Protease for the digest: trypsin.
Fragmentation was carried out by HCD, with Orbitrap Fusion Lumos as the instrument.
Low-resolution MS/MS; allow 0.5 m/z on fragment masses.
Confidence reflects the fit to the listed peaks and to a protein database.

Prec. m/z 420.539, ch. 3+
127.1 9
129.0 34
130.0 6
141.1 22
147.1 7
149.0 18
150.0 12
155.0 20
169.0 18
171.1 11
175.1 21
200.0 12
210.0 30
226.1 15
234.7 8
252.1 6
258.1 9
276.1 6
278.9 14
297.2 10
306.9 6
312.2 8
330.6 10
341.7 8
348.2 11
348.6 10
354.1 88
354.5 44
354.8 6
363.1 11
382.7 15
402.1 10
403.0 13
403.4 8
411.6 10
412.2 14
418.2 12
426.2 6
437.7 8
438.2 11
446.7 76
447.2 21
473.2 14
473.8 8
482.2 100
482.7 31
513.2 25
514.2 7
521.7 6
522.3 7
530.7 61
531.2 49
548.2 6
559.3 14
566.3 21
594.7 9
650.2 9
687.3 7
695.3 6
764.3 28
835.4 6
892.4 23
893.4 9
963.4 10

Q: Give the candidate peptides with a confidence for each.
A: AGAPAGAGGHSNHR
Confidence: high

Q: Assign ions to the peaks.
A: {"175.1": "y1+", "312.2": "y2+", "426.2": "y3+", "513.2": "y4+", "650.2": "y5+", "764.3": "y7+", "382.7": "y7++", "835.4": "y8+", "892.4": "y9+", "446.7": "y9++", "963.4": "y10+", "482.2": "y10++", "530.7": "y11++", "566.3": "y12++", "594.7": "y13++", "129.0": "b2+", "200.0": "b3+", "297.2": "b4+", "437.7": "y9-H2O++", "473.2": "y10-H2O++", "521.7": "y11-H2O++", "354.1": "y6++ or y11+++", "418.2": "y8++ or b11++", "514.2": "y4+ iso1", "893.4": "y9+ iso1"}

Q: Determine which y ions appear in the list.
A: y1, y2, y3, y4, y5, y7, y8, y9, y10, y11, y12 and y13.